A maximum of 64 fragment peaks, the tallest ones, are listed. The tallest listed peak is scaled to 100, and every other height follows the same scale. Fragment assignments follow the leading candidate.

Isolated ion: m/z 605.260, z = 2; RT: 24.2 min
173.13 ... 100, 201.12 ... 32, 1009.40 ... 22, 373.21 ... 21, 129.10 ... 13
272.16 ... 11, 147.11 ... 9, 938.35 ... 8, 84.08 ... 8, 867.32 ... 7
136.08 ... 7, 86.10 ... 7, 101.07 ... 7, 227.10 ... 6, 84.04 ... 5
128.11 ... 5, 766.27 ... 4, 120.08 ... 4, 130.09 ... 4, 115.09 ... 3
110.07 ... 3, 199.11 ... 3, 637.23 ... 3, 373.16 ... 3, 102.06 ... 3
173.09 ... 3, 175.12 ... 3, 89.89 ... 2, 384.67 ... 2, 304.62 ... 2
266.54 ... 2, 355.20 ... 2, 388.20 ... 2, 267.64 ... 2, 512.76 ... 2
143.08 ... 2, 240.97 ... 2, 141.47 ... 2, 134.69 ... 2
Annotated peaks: 147.11 = y1; 373.21 = y3; 637.23 = y5; 766.27 = y6; 867.32 = y7; 938.35 = y8; 1009.40 = y9; 201.12 = b2; 272.16 = b3; 129.10 = y1-H2O; 130.09 = y1-NH3; 355.20 = y3-H2O; 173.13 = a2; 115.09 = internal-AA-CO; 143.08 = internal-AA; 173.09 = internal-AT; 227.10 = internal-PE; 84.04 = E-H2O immonium; 84.08 = K-NH3 immonium; 102.06 = E immonium
Top candidate: TVAATEC[Methylthio]DPEK
Est. probability: 99%
Could also be: none
Theoretical neutral mass: 1208.5053 Da | Intensity explained: 81% | Cleavages seen: 7 of 10 | Protein match: Papilin-like (LOC103521028, A0A1S3DLL9) | Residues the ladder does not order: T1-V2, C7-D8, P9-E10

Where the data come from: Organism(s): Diaphorina citri. The digest was prepared with trypsin. These spectra were measured on Q Exactive.